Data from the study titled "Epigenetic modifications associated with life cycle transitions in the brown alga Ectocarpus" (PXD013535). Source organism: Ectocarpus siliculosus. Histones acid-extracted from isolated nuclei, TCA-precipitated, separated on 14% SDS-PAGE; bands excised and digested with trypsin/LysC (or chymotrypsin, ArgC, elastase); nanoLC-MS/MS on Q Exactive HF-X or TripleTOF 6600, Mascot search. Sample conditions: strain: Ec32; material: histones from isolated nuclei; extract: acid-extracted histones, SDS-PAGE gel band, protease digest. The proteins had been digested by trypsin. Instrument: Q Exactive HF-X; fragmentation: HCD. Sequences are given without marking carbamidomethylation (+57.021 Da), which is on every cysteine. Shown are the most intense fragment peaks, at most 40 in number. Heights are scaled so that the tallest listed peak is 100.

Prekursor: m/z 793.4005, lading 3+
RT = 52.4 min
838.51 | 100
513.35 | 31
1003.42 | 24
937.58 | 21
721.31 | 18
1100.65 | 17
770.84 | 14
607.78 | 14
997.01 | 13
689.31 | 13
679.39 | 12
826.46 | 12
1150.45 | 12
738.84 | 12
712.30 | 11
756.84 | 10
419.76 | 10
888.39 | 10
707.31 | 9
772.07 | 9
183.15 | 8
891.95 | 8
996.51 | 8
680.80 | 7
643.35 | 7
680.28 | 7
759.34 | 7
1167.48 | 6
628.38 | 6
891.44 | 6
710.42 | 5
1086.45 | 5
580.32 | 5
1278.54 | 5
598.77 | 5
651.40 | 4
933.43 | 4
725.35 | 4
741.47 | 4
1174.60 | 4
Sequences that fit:
* FREYYEDM[+15.9949]KYVPLDLRPK | firm, 99%
Molecular formula: C110H164N26O31S
Share of listed intensity explained: 66%
From protein: Ribosomal protein L35, isoform CRA_b (Esi_0026_0025, D8LJI2)
Organism: Ectocarpus siliculosus
Order not fixed by the main ion series: F1-Y5, L15-K18
Matched peaks: 419.76 = y7 2+, 513.35 = y4, 628.38 = y5, 679.39 = y11-H2O 2+, 712.30 = b10-H2O 2+, 721.31 = b10 2+, 741.47 = y6, 759.34 = b5, 770.84 = b11 2+, 772.07 = precursor-CH4SO 3+, 838.51 = y7, 888.39 = b6, 933.43 = b14 2+, 937.58 = y8, 1003.42 = b7, 1086.45 = b8-CH4SO, 1100.65 = y9, 1150.45 = b8, 1278.54 = b9